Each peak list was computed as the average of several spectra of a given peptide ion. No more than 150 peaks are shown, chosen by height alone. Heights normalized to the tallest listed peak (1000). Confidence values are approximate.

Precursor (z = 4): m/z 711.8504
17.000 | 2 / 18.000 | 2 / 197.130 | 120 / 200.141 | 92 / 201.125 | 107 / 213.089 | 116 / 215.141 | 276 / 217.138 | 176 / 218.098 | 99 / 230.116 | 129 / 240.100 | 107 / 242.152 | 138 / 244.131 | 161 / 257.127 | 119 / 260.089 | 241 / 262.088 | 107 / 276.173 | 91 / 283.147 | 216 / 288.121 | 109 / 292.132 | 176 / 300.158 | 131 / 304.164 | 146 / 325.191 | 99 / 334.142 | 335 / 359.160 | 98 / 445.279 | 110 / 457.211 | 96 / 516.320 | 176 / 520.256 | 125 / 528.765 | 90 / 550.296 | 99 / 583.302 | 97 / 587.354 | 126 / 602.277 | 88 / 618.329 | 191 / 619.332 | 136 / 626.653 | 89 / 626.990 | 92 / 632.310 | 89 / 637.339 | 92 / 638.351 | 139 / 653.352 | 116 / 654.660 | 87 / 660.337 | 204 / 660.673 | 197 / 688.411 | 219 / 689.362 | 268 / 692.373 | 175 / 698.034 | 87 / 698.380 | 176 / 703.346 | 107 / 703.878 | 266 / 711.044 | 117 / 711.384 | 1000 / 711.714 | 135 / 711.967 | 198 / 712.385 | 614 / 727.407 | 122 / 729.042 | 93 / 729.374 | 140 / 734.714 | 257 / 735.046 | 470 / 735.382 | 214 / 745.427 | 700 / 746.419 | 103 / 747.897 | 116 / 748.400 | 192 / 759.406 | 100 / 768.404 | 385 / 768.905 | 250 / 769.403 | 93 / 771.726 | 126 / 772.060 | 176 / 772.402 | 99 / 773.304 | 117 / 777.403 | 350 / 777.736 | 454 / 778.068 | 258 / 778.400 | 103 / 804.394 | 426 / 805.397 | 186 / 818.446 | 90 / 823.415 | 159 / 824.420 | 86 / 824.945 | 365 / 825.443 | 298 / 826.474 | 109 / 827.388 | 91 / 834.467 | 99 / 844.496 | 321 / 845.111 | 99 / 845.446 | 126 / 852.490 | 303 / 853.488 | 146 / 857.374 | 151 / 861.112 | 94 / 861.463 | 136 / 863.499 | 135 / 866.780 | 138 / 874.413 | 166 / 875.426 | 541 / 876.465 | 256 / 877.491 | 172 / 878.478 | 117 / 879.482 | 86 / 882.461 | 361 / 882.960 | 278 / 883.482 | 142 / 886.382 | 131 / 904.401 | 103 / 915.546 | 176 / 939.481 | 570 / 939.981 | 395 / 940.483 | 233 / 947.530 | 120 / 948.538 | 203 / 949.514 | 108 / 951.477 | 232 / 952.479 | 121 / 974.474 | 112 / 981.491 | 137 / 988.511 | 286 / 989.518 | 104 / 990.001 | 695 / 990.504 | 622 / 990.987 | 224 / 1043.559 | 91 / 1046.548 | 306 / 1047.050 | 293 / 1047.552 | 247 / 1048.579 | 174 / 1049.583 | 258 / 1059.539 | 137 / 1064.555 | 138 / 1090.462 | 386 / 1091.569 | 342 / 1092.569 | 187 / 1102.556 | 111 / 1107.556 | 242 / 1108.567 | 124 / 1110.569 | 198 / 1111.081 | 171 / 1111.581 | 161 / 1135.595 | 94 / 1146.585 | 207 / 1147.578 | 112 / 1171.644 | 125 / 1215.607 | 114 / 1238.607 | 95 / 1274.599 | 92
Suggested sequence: GEFYQQLTNDLETARAEGLFKEER - almost certain
Elemental formula: C124H190N34O43
Share of listed intensity explained: 31%
Protein's organism: Escherichia coli
Assigned peaks: 304.164 [y2], 878.478 [y7], 653.352 [y11++], 703.878 [y12++], 768.404 [y13++], 824.945 [y14++], 550.296 [y14+++], 882.461 [y15++], 939.481 [y16++], 626.653 [y16+++], 990.001 [y17++], 660.337 [y17+++], 1046.548 [y18++], 698.034 [y18+++], 1110.569 [y19++], 334.142 [b3], 861.463 [y7-NH3], 759.406 [y13-H2O++], 981.491 [y17-NH3++], 875.426 [b15-NH3++], 300.158 [internal EGL], 626.990 [y16+++ isotope], 660.673 [y17+++ isotope], 698.380 [y18+++ isotope], 768.905 [y13++ isotope], 769.403 [y13++ 2nd isotope], 825.443 [y14++ isotope], 879.482 [y7 isotope], 882.960 [y15++ isotope], 939.981 [y16++ isotope], 940.483 [y16++ 2nd isotope], 990.504 [y17++ isotope], 1047.050 [y18++ isotope], 1047.552 [y18++ 2nd isotope], 1111.081 [y19++ isotope], 1111.581 [y19++ 2nd isotope]

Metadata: The sample comes from Escherichia coli. Peptides were fragmented with HCD.